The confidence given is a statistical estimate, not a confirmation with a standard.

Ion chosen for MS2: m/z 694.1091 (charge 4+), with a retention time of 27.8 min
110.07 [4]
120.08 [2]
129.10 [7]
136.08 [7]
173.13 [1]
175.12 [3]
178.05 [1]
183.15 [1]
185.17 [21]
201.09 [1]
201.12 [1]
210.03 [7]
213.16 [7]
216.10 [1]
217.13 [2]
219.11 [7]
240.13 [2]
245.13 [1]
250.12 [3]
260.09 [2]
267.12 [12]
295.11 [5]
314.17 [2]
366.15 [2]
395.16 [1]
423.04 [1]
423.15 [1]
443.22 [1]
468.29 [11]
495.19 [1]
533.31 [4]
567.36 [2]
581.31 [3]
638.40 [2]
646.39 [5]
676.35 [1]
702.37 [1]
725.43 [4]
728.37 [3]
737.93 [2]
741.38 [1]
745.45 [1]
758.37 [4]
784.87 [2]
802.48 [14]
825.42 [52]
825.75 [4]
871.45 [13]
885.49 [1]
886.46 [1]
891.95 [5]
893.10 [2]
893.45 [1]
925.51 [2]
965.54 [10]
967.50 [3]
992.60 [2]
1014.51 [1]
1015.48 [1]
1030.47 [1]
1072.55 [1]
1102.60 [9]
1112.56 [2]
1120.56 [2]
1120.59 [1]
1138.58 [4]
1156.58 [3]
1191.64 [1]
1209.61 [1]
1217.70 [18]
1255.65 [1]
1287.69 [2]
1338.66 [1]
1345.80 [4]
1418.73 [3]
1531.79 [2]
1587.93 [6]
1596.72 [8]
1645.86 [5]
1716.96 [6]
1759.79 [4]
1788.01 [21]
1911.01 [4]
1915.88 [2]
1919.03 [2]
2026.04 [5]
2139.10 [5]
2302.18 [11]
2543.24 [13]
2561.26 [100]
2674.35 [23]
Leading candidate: VLSGDYLDKHNLMGQHYGVISAISR
Assignment confidence: 0.99
Runners-up: none in contention
PTMs: none
Chemical formula: C122H193N35O37S
Error: +2.0 ppm
Bonds covered: 19 of 24
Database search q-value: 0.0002
Protein: Uncharacterized protein (ACA1_352500, L8GWD2)
Position in protein: 79-103
Organism: Acanthamoeba castellanii
Measured neutral mass: 2772.407 Da
Peak annotations: 2561.26 = y23 | 825.42 = y22+++ | 2674.35 = y24 | 185.17 = a2 | 802.48 = y8 | 2543.24 = y23-H2O | 2302.18 = y20 | 965.54 = y9 | 1102.60 = y10 | 213.16 = b2 | 136.08 = Imm-Y | 891.95 = y16++ | 2026.04 = y18 | 2139.10 = y19 | 1645.86 = y15 | 646.39 = y6 | 110.07 = Imm-H | 1911.01 = y17 | 533.31 = y5 | 175.12 = y1 | 1418.73 = y13 | 1287.69 = y12 | 260.09 = SGD internal | 1531.79 = y14 | 1112.56 = b20-NH3++ | 423.15 = SGDY internal | 173.13 = LS-CO internal | 745.45 = y7 | 201.12 = LS internal | 1338.66 = b12-NH3 | 245.13 = y2-NH3
Likely also present: YMAELEKPGAGPLSAVPPVR, charge 3, m/z 694.71; its peaks: 295.11 = b2 | 366.15 = b3 | 468.29 = y4 | 495.19 = b4 | 567.36 = y5 | 638.40 = y6 | 725.43 = y7 | 1217.70 = y13 | 1345.80 = y14 | 1587.93 = y16 | 1716.96 = y17 | 1788.01 = y18

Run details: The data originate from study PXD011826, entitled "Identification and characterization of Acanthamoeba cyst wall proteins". Derived from Acanthamoeba castellanii str. Neff. The digestion used trypsin.